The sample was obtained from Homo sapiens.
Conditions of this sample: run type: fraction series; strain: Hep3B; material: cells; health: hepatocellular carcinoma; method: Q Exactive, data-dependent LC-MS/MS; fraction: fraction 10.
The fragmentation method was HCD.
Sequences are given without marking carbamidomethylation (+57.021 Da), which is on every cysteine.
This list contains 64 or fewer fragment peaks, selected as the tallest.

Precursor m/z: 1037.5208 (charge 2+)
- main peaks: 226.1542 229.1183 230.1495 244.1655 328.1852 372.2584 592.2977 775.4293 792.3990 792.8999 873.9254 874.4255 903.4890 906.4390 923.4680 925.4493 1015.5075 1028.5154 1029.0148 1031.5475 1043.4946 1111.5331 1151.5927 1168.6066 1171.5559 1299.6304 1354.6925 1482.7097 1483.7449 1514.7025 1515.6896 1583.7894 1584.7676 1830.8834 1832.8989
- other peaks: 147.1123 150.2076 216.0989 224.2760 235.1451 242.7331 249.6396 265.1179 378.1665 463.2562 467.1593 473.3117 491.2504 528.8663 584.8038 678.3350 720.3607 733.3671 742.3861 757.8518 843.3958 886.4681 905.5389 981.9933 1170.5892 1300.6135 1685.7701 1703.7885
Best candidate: LDVYTQWHQQSQSTKPK
Match confidence: firm
Formula: C92H140N26O29
Calculated mass: 2073.0280 Da
Bonds covered: 14 of 16
From protein: Palladin (PALLD, Q8WX93)
Position in protein: 1323-1339
Species: Homo sapiens
Ion assignments: 147.1123 y1, 216.0989 internal-QS, 226.1542 y2-18, 229.1183 b2, 230.1495 internal-TK, 244.1655 y2, 265.1179 internal-YT, 328.1852 b3, 372.2584 y3, 378.1665 internal-DVY, 463.2562 a4, 473.3117 y4, 491.2504 b4, 584.8038 y10^2, 592.2977 b5, 720.3607 b6, 733.3671 y12-17^2, 757.8518 b12^2, 775.4293 y7, 792.3990 y13^2, 792.8999 y13^2 iso1, 873.9254 y14^2, 874.4255 y14^2 iso1, 886.4681 y8-17, 903.4890 y8, 906.4390 b7, 923.4680 y15^2, 1028.5154 precursor-18^2, 1029.0148 precursor-17^2, 1031.5475 y9, 1043.4946 b8, 1151.5927 y10-17, 1168.6066 y10, 1171.5559 b9, 1299.6304 b10, 1354.6925 y11, 1514.7025 b12, 1583.7894 y13, 1685.7701 b14-17, 1830.8834 b15